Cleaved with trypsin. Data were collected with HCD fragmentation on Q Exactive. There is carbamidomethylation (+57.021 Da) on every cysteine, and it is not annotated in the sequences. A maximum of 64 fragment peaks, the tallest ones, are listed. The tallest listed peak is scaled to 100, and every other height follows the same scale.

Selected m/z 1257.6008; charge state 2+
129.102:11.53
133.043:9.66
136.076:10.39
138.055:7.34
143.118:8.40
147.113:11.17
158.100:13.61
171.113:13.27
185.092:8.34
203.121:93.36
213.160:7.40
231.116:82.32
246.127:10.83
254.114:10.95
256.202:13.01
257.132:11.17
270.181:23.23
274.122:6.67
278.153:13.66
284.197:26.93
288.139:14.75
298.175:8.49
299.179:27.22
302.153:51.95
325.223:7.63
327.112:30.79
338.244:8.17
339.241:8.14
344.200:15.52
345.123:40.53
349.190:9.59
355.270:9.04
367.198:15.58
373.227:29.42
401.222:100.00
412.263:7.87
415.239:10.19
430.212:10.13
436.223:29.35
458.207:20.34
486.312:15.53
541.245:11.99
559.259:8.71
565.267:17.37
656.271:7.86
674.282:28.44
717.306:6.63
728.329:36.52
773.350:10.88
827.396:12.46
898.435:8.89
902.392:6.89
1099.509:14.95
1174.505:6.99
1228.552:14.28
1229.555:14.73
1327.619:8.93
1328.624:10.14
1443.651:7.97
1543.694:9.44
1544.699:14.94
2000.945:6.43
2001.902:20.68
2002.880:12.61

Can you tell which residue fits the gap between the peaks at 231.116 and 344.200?
A gap of 113.084 fits leucine or isoleucine (L/I), residue mass 113.084.

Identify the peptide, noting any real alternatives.
MVIGIPSCITDVESNAVYESAMK (0.99)

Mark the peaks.
147.113 -> y1, 278.153 -> y2, 349.190 -> y3, 436.223 -> y4, 565.267 -> y5, 728.329 -> y6, 827.396 -> y7, 898.435 -> y8, 1099.509 -> y10, 1228.552 -> y11, 1327.619 -> y12, 1543.694 -> y14, 231.116 -> b2, 344.200 -> b3, 401.222 -> b4, 129.102 -> y1-H2O, 203.121 -> a2, 373.227 -> a4, 143.118 -> IG-CO internal, 171.113 -> IG internal, 185.092 -> PS internal, 213.160 -> VI internal, 246.127 -> CI-CO internal, 270.181 -> VIG internal, 274.122 -> CI internal, 284.197 -> IGI internal, 298.175 -> IPS internal, 327.112 -> PSC-H2O internal, 345.123 -> PSC internal, 458.207 -> IPSC internal, 559.259 -> PSCIT internal, 674.282 -> PSCITD internal, 133.043 -> immonium C(cam), 136.076 -> immonium Y, 1229.555 -> y11 isotope, 1328.624 -> y12 isotope, 1544.699 -> y14 isotope

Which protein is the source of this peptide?
Cell shape-determining protein MreB (mreB, Q73N07), residues 103 to 125.

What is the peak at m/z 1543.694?
What appears at m/z 1543.694 is y14, namely the last 14 residues (TDVESNAVYESAMK), charge 1+.